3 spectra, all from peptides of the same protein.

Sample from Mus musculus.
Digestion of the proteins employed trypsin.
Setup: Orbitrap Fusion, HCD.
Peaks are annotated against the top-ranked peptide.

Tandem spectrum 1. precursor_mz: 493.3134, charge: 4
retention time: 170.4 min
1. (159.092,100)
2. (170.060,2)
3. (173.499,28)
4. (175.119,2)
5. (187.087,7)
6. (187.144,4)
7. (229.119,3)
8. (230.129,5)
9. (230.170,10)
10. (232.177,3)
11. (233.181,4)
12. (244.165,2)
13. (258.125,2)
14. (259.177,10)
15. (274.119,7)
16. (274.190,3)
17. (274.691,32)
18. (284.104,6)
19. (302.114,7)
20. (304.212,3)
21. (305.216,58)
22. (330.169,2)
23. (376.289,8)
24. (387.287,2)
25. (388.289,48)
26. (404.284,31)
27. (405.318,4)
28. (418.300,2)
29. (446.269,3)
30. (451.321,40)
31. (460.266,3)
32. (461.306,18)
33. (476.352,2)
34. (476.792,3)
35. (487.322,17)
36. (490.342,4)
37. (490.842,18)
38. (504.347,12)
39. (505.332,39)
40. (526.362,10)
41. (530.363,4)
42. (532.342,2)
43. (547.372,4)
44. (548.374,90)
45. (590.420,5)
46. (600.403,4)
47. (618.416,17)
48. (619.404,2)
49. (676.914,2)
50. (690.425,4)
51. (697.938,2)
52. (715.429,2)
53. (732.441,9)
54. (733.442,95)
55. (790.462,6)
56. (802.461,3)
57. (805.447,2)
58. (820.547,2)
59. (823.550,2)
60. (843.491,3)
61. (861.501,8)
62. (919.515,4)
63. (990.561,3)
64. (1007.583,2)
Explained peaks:
* 159.092 = Imm-W
* 229.119 = internal LD
* 230.129 = internal WA-28
* 258.125 = internal WA
* 274.119 = internal DW-28
* 274.691 = y_2(2+)
* 302.114 = internal DW
* 305.216 = whole tag
* 330.169 = internal TLD
* 376.289 = a_1
* 404.284 = b_1
* 451.321 = y_1
* 476.352 = internal AK[+304.2071]-28
* 487.322 = b_2-18
* 490.842 = y_3(2+)
* 504.347 = internal AK[+304.2071]
* 505.332 = b_2
* 526.362 = y_4(2+)
* 530.363 = y_2-18
* 548.374 = y_2
* 590.420 = a_3
* 600.403 = b_3-18
* 618.416 = b_3
* 619.404 = y_5(2+)
* 676.914 = y_6(2+)
* 690.425 = internal WAK[+304.2071]
* 715.429 = b_4-18
* 733.442 = b_4
* 919.515 = b_5
* 990.561 = b_6
First choice: [+304.2071]-VTLDWAK[+304.2071]PK[+304.2071]
Conf.: 99%

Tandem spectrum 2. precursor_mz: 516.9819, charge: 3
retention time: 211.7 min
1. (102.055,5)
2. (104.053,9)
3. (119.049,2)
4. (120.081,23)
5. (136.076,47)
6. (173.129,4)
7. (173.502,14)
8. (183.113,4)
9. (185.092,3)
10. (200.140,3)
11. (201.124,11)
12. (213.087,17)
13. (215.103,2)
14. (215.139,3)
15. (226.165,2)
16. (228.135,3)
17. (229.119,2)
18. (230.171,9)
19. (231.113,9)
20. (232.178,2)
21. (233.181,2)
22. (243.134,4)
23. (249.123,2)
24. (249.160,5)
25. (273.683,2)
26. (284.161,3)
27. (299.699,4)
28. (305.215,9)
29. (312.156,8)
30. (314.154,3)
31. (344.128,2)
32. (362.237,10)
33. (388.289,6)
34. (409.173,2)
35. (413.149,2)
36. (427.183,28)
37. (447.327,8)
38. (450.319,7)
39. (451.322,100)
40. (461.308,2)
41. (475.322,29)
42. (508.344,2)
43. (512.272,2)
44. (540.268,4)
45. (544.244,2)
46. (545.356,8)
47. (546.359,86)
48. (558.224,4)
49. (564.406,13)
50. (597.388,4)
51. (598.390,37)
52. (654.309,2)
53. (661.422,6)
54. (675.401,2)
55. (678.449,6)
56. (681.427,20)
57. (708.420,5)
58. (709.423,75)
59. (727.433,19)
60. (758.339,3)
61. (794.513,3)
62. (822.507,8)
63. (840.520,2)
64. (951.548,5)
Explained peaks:
* 102.055 = Imm-E
* 120.081 = Imm-F
* 136.076 = Imm-Y
* 215.139 = internal IE-28
* 226.165 = y_1(2+)
* 243.134 = internal IE
* 299.699 = y_2(2+)
* 305.215 = whole tag
* 362.237 = b_1
* 447.327 = a_2
* 451.322 = y_1
* 475.322 = b_2
* 546.359 = b_3
* 598.390 = y_2
* 681.427 = a_4
* 709.423 = b_4
* 727.433 = y_3
* 794.513 = a_5
* 822.507 = b_5
* 840.520 = y_4
* 951.548 = b_6
First choice: [+304.2071]-GIAYIEFK[+304.2071]
Conf.: 99%

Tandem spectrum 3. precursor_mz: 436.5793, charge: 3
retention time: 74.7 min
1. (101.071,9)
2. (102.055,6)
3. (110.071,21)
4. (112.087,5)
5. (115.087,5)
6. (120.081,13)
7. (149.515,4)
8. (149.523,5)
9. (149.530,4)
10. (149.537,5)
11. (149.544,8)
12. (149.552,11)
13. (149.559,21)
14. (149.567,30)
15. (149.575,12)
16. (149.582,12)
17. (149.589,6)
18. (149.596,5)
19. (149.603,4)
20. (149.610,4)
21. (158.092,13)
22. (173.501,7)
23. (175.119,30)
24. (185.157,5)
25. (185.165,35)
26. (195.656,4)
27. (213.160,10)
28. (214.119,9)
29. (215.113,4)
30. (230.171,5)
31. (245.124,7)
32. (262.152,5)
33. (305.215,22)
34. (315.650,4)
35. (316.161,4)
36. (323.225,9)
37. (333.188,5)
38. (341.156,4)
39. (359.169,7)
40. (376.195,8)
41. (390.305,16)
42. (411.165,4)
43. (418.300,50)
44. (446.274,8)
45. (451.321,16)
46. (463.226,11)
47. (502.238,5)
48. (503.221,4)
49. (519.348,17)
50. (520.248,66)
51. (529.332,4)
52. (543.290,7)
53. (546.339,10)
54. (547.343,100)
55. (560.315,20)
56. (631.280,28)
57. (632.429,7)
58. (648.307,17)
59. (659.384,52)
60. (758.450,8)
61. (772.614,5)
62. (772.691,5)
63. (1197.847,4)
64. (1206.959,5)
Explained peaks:
* 101.071 = Imm-Q
* 102.055 = Imm-E
* 112.087 = Imm-R-17
* 158.092 = y_1-17
* 175.119 = y_1
* 245.124 = y_2-17
* 262.152 = y_2
* 305.215 = whole tag
* 315.650 = y_6-18(2+)
* 359.169 = y_3-17
* 376.195 = y_3
* 390.305 = a_1
* 418.300 = b_1
* 463.226 = y_4
* 502.238 = y_5-18
* 503.221 = y_5-17
* 519.348 = a_2
* 520.248 = y_5
* 529.332 = b_2-18
* 547.343 = b_2
* 631.280 = y_6-17
* 632.429 = a_3
* 648.307 = y_6
First choice: [+304.2071]-LELQGSNSR
Conf.: 99%

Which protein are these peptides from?
Nucleolin (Ncl, P09405).

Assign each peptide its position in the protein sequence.
GIAYIEFK (432-439), LELQGSNSR (556-564), VTLDWAKPK (637-645).

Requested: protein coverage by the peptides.
Of 707 residues, they cover 26 (4%).